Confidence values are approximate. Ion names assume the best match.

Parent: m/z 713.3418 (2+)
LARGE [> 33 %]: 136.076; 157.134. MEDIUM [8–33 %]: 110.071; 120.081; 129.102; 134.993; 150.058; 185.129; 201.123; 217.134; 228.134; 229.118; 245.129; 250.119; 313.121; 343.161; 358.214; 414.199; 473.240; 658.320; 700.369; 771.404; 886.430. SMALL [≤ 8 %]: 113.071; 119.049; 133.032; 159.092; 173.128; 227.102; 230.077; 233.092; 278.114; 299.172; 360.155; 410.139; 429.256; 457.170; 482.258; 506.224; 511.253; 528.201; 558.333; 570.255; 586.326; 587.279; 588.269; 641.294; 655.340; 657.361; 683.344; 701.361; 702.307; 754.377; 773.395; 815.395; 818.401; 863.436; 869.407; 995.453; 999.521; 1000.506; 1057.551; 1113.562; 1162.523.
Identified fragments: {"y1": 150.058, "y2": 313.121, "b2": 185.129, "b3": 299.172, "b4": 414.199, "b5": 511.253, "b6": 658.320, "b7": 771.404, "b8": 886.430, "b9": 999.521, "b10": 1113.562, "y3-NH3": 410.139, "y8-NH3": 995.453, "b6-NH3": 641.294, "b7-NH3": 754.377, "b8-NH3": 869.407, "a2": 157.134, "internal ID-CO": 201.123, "internal PF-CO": 217.134, "internal IN": 228.134, "internal ID": 229.118, "internal ND": 230.077, "internal PF": 245.129, "internal NY-CO": 250.119, "internal NY": 278.114, "internal IND": 343.161, "internal PFI": 358.214, "internal DPF": 360.155, "internal DPFI": 473.240, "internal DLNY": 506.224, "internal PFIDL": 586.326, "internal PFIDLN": 700.369, "imm F": 120.081, "imm Y": 136.076}
Plausible peptides: {"AINDPFIDLNYM": 0.99}
Mods: none
Molecular formula: C65H96N14O20S
Calculated mass: 1424.6646 Da
Intensity explained: 76%
From protein: Glyceraldehyde-3-phosphate dehydrogenase (GAPDH, P04406)
Residues: 32-43
Species: Homo sapiens
Neutral mass: 1424.669 Da

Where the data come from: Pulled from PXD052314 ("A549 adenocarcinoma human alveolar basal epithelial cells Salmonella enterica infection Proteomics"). Organisms in this study: Escherichia coli and Homo sapiens. Conditions of this sample: strain: A549; material: cells. Digestion enzyme: none used. Note that the data were acquired on Orbitrap Exploris 480 with HCD fragmentation.